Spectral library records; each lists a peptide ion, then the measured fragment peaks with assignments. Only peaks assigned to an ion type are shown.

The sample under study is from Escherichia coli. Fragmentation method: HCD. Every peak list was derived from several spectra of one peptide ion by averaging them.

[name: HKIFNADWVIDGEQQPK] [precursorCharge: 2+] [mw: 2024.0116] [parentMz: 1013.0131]
| m/z | RA % | assignment |
| :--- | :--- | :--- |
| 101.07 | 11 | imm Q |
| 110.07 | 100 | imm H |
| 120.08 | 10 | imm F |
| 129.10 | 51 | y1-H2O |
| 130.09 | 6 | y1-NH3 |
| 147.11 | 10 | y1 |
| 159.09 | 9 | imm W |
| 186.09 | 6 | internal NA |
| 226.12 | 5 | internal QP |
| 226.16 | 8 | y2-H2O |
| 244.16 | 30 | y2 |
| 248.15 | 19 | b2-H2O |
| 257.12 | 6 | internal QQ |
| 266.16 | 29 | b2 |
| 302.10 | 5 | internal DGE |
| 302.11 | 4 | internal DW |
| 354.21 | 8 | y3-H2O |
| 355.20 | 14 | y3-NH3 |
| 361.23 | 24 | b3-H2O |
| 379.24 | 11 | b3 |
| 483.25 | 5 | y4-NH3 |
| 686.35 | 14 | y6 |
| 801.37 | 6 | y7 |
| 826.42 | 6 | b7 |
| 914.46 | 6 | y8 |
| 1111.57 | 4 | b9 |
Posterior probability: 99%

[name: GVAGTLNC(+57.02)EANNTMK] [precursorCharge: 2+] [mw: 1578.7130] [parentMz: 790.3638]
| m/z | RA % | assignment |
| :--- | :--- | :--- |
| 129.10 | 90 | a2 |
| 130.09 | 16 | y1-NH3 |
| 147.11 | 31 | y1 |
| 157.10 | 51 | b2 |
| 159.08 | 14 | internal GT |
| 212.10 | 13 | internal AGT-H2O |
| 230.11 | 22 | internal AGT |
| 278.15 | 14 | y2 |
| 368.19 | 22 | b5-H2O |
| 379.20 | 17 | y3 |
| 481.28 | 21 | b6-H2O |
| 493.24 | 26 | y4 |
| 607.29 | 30 | y5 |
| 678.32 | 35 | y6 |
| 807.37 | 50 | y7 |
| 950.37 | 12 | y8-NH3 |
| 967.40 | 73 | y8 |
| 1064.41 | 26 | y9-NH3 |
| 1081.44 | 100 | y9 |
| 1194.52 | 41 | y10 |
| 1352.59 | 16 | y12 |
Posterior probability: 99%

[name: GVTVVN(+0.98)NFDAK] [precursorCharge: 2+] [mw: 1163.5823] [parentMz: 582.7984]
| m/z | RA % | assignment |
| :--- | :--- | :--- |
| 120.08 | 16 | imm F |
| 129.10 | 100 | a2 |
| 130.09 | 14 | y1-NH3 |
| 147.11 | 21 | y1 |
| 157.10 | 31 | b2 |
| 200.14 | 4 | y2-H2O |
| 218.15 | 17 | y2 |
| 230.08 | 8 | internal N(+0.98)N |
| 240.13 | 42 | b3-H2O |
| 258.14 | 33 | b3 |
| 333.18 | 10 | y3 |
| 339.20 | 22 | b4-H2O |
| 357.21 | 6 | b4 |
| 480.24 | 9 | y4 |
| 492.17 | 5 | internal N(+0.98)NFD |
| 594.29 | 18 | y5 |
| 691.31 | 4 | y6-H2O |
| 692.29 | 4 | y6-NH3 |
| 709.32 | 45 | y6 |
| 790.37 | 5 | y7-H2O |
| 808.39 | 61 | y7 |
| 907.45 | 12 | y8 |
| 1008.50 | 11 | y9 |
Posterior probability: 95%